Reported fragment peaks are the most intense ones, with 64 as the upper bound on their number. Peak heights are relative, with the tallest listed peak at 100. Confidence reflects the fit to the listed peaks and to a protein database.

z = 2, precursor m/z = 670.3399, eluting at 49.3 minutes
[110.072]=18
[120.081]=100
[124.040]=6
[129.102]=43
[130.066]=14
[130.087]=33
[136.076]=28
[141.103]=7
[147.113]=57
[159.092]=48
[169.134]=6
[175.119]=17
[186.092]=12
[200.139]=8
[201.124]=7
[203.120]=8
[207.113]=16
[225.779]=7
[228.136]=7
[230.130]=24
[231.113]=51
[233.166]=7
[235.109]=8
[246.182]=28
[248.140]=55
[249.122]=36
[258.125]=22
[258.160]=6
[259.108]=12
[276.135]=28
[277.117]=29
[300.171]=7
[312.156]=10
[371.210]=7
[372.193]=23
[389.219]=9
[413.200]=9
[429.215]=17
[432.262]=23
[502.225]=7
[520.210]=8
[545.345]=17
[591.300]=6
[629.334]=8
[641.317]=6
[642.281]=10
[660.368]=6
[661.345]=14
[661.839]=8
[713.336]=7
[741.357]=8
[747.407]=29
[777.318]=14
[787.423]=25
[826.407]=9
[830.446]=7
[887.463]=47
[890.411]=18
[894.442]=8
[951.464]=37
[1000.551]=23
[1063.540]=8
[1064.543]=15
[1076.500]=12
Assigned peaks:
y1 +K: 147.113
y2 +V: 246.182
y3 +W: 432.262
y4 +L: 545.345
y5 +D: 660.368
y6 +S: 747.407
y7 +M(+15.99): 894.442
y8 +G: 951.464
y9 +L: 1064.543
b2 +QF: 276.135
b3 +L: 389.219
y1-H2O: 129.102
y1-NH3: 130.087
y7-CH4SO: 830.446
y8-CH4SO: 887.463
y9-CH4SO: 1000.551
b2-H2O: 258.125
b2-NH3: 259.108
b3-H2O: 371.210
b3-NH3: 372.193
b4-NH3: 429.215
b7-H2O: 777.318
b8-H2O: 890.411
a2: 248.140
LW internal: 300.171
F immonium: 120.081
W immonium: 159.092
Candidate: QFLGM(+15.99)SDLWVK
Confidence: 0.99
PTMs: oxidation on M5
Calculated mass: 1338.6642 Da
Mass error: +0.8 ppm
Share of listed intensity explained: 61%
Measured neutral mass: 1338.665 Da
Residues whose order the peaks leave open: Q1-F2

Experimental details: Digestion enzyme: trypsin. The fragmentation method was HCD.